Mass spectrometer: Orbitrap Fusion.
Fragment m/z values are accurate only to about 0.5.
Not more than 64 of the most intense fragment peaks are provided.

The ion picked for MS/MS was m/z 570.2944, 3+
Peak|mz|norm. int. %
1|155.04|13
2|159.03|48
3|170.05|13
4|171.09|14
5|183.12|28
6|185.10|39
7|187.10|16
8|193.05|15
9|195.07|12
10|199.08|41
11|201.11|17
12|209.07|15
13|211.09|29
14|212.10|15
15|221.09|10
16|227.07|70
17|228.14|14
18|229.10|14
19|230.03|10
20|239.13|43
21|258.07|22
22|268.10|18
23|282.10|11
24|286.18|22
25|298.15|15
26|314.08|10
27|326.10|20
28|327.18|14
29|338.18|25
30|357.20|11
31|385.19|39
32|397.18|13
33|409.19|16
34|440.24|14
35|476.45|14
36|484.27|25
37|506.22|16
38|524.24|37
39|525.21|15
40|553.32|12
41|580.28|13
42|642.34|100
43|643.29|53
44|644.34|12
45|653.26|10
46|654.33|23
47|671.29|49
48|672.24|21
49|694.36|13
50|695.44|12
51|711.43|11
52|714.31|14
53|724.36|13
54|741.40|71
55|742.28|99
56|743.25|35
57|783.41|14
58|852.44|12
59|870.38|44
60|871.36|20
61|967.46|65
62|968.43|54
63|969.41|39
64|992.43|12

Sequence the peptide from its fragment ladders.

The neutral mass of the precursor (m/z 570.2944, 3+) is 1707.861 Da.

Reading the y ions from the C-terminus, with water plus a proton (19.018) as the start:
y 185.10: +166.08 = an unread stretch
y 286.18: +101.08 = T
y 385.19: +99.01 = V
y 642.34: +257.15 = a gap that could be A + W, or C(+57.02) + P, or E + K/Q, or R + T
y 741.40: +99.06 = V
y 870.38: +128.98 = E
y 967.46: +97.08 = P
Last y -> MH+ (whole peptide): 741.41 = an unread stretch

b series (read from the N-terminus; start 1.007, a proton):
b2 239.13: +238.12 = a gap that could be H + T
b3 338.18: +99.05 = V
b4 409.19: +71.01 = A
b5 524.24: +115.05 = D
b6 671.29: +147.05 = F
b7 742.28: +70.99 = A

Together the steps give <gap 238.12>VADFAPEV<gap 257.15>VT<gap 166.08>, with each open stretch written as its mass.

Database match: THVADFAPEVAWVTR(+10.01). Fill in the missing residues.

238.12 Da is TH, whose residues add up to 238.107.
257.15 Da is AW, whose residues add up to 257.116.
166.08 Da is R(+10.01), whose residues add up to 166.109.
Whole peptide: calculated 1707.861 Da, measured 1707.861.

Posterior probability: 99%
Fragment ions:
- y1 +R(+10.01), 185.10
- y2 +T, 286.18
- y3 +V, 385.19
- y5 +AW, 642.34
- y6 +V, 741.40
- y7 +E, 870.38
- y8 +P, 967.46
- y8++, 484.27
- b2 +TH, 239.13
- b3 +V, 338.18
- b4 +A, 409.19
- b5 +D, 524.24
- b6 +F, 671.29
- b7 +A, 742.28
- y2-H2O, 268.10
- y4-H2O, 553.32
- b2-H2O, 221.09
- b5-H2O, 506.22
- b6-H2O, 653.26
- a2, 211.09
- y6-NH3 or b7-H2O, 724.36
- immonium W, 159.03
- b5 isotope, 525.21
- y5 isotope, 643.29
- b6 isotope, 672.24
- b7 isotope, 743.25
- y7 isotope, 871.36